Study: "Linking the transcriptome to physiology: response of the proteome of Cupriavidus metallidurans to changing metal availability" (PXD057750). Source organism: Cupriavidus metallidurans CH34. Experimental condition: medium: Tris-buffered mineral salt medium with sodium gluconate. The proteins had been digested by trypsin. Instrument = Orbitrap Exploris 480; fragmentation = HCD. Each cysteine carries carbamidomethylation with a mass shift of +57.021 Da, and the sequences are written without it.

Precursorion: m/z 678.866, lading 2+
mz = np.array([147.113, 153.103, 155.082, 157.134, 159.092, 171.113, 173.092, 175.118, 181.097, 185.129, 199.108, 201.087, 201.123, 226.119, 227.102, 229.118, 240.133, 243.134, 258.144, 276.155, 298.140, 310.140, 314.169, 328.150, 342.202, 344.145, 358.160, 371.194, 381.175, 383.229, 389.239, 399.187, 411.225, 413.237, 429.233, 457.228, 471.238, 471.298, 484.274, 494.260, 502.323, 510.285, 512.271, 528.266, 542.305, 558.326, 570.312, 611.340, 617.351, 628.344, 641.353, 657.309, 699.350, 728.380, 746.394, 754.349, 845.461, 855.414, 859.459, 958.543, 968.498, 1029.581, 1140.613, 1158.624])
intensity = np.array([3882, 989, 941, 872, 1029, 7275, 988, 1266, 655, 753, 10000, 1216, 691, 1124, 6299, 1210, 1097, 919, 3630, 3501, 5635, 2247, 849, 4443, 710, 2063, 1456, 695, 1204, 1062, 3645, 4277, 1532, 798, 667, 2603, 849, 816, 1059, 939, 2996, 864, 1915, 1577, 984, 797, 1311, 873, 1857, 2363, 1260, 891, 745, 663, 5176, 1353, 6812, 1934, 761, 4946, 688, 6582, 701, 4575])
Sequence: TPEALVEDILEK, 0.99
PTMs: none | Formula: C60H101N13O22 | Share of listed intensity explained: 85% | Backbone bonds with an ion: 11 of 11 | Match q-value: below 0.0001 | From protein: Gluconokinase (gntK, Q1LPJ4) | Precursor neutral mass: 1355.717 Da | Stretches of unproven order: none
Peak labels: 147.113 is y1, 276.155 is y2, 389.239 is y3, 502.323 is y4, 617.351 is y5, 746.394 is y6, 845.461 is y7, 958.543 is y8, 1029.581 is y9, 1158.624 is y10, 628.344 is y11^2, 199.108 is b2, 328.150 is b3, 399.187 is b4, 512.271 is b5, 611.340 is b6, 855.414 is b8, 968.498 is b9, 258.144 is y2-18, 728.380 is y6-18, 1140.613 is y10-18, 181.097 is b2-18, 310.140 is b3-18, 381.175 is b4-18, 494.260 is b5-18, 171.113 is a2, 371.194 is a4, 484.274 is a5, 157.134 is internal AL-28, 173.092 is internal EA-28, 185.129 is internal AL, 201.087 is internal EA, 201.123 is internal VE-28, 227.102 is internal PE, 229.118 is internal VE, 243.134 is internal LE, 298.140 is internal PEA, 314.169 is internal EAL, 342.202 is internal LVE, 344.145 is internal VED, 358.160 is internal EDI, 411.225 is internal PEAL, 413.237 is internal EALV, 457.228 is internal LVED